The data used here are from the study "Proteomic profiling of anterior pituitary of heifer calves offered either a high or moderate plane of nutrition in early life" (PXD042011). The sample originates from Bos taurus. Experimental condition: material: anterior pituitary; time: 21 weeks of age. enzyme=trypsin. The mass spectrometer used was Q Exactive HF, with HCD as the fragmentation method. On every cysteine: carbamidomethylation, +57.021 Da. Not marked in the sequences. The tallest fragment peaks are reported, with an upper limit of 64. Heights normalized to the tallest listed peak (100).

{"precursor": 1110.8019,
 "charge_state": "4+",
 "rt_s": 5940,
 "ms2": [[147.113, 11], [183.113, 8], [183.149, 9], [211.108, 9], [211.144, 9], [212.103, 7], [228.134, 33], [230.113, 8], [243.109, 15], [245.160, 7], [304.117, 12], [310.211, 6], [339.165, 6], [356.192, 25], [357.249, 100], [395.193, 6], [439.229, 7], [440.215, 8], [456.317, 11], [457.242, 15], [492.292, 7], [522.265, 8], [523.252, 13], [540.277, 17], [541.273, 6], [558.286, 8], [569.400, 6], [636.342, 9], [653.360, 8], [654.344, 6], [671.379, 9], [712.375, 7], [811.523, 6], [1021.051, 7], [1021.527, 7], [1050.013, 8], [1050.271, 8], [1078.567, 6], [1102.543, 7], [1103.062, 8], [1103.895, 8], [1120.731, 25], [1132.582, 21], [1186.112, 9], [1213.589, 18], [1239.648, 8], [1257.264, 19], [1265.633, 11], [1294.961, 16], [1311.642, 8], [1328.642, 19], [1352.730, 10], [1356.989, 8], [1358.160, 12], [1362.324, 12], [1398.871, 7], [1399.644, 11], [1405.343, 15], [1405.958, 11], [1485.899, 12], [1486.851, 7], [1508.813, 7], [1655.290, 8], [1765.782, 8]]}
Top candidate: LNQTTLMSSRPGLYYGQCSEICGSNHSFMPIVLELVPLK (fairly high)
PTMs: only the fixed ones | Elemental formula: C195H311N51O59S4 | Calculated monoisotopic mass: 4439.1786 Da | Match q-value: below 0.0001 | Precursor neutral mass: 4439.178 Da
Fragment ions: 147.11 [y1 +K] | 357.25 [y3 +PL] | 456.32 [y4 +V] | 569.40 [y5 +L] | 811.52 [y7 +LE] | 1120.73 [y10 +PIV] | 1485.90 [y13 +SFM] | 1021.05 [y18++] | 1265.63 [y22++] | 1358.16 [y24++ +GQ] | 1213.59 [y32+++] | 1257.26 [y33+++ +M] | 1294.96 [y34+++ +L] | 1328.64 [y35+++ +T] | 1362.32 [y36+++ +T] | 228.13 [b2 +LN] | 356.19 [b3 +Q] | 457.24 [b4 +T] | 558.29 [b5 +T] | 671.38 [b6 +L] | 1132.58 [b10] | 1765.78 [b31++] | 211.11 [b2-NH3] | 339.17 [b3-NH3] | 439.23 [b4-H2O] | 440.22 [b4-NH3] | 540.28 [b5-H2O] | 653.36 [b6-H2O] | 654.34 [b6-NH3] | 183.15 [internal-PI-CO] | 211.14 [internal-PI] | 212.10 [internal-QT-H2O] | 230.11 [internal-QT] | 243.11 [internal-NQ] | 310.21 [internal-PIV]